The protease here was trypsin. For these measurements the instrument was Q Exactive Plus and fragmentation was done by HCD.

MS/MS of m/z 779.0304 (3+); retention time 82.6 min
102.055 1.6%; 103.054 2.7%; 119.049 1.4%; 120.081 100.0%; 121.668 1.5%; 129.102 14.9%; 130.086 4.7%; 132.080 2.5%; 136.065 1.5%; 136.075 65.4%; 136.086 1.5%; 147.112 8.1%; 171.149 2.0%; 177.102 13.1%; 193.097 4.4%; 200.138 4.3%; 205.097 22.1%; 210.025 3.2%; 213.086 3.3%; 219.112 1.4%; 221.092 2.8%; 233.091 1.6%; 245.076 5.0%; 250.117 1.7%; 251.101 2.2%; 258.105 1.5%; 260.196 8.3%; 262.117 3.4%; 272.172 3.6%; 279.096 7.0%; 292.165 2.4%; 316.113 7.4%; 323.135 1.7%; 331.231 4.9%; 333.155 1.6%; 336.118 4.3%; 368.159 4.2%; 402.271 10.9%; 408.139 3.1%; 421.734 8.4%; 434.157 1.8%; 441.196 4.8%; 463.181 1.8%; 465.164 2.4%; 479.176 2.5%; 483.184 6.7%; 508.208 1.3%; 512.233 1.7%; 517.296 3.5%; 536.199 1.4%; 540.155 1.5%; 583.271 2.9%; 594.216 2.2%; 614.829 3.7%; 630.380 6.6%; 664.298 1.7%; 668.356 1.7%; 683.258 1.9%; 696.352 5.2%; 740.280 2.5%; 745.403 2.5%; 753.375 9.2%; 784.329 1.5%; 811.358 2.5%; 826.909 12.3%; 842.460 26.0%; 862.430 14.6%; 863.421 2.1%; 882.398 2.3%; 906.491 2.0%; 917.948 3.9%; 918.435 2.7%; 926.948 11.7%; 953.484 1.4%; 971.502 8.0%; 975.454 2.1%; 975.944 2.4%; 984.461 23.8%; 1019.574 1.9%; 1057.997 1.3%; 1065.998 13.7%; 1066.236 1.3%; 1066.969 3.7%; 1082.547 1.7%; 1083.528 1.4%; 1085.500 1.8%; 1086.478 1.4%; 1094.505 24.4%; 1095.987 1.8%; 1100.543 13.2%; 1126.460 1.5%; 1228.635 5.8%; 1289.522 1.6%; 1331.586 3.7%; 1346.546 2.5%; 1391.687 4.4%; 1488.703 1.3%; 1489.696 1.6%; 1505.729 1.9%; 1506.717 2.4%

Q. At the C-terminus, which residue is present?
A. The residue is lysine (K).

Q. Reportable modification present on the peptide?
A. No, nothing to report.

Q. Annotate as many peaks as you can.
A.
y1 +K 147.112
y2 +L 260.196
y3 +A 331.231
y4 +A 402.271
y5 +D 517.296
y6 +L 630.380
y7 +D 745.403
y8 +P 842.460
y8++ 421.734
y9 +E 971.502
y10 +E 1100.543
y11 +K 1228.635
y11++ 614.829
y12 +Y 1391.687
y12++ 696.352
y13 +N 1505.729
y13++ 753.375
y14++ +F 826.909
y15++ +A 862.430
y16++ +E 926.948
y17++ +D 984.461
y18++ +Y 1065.998
y19++ +G 1094.505
b2 +FG 205.097
b3 +Y 368.159
b4 +D 483.184
b6 +EA 683.258
y1-H2O 129.102
y1-NH3 130.086
y9-H2O 953.484
y10-NH3 1083.528
y13-NH3 1488.703
y16-H2O++ 917.948
y16-NH3++ 918.435
y17-H2O++ 975.454
y17-NH3++ 975.944
y19-H2O++ 1085.500
b5-H2O 594.216
b19-NH3++ 1086.478
a2 177.102
internal GY-CO 193.097
internal PD 213.086
internal AF 219.112
internal GY 221.092
internal DE 245.076
internal YD-CO 251.101
internal DAA 258.105
internal FN 262.117
internal YD 279.096
internal YK 292.165
internal DEA 316.113
internal AFN 333.155
internal GYD 336.118
internal YDE 408.139
internal PDLD 441.196
internal DEAF 463.181
internal YDEA 479.176
internal PDLDA 512.233
internal PDLDAA 583.271
imm. E 102.055
imm. F 120.081
imm. Y 136.075
y13-NH3 isotope 1489.696

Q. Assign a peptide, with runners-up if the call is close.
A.
* FGYDEAFNYKEEPDLDAALK: 99%

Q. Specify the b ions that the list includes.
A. b2, b3, b4 and b6.

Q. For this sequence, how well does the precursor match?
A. The error is +0.1 ppm, given a calculated m/z of 779.0303.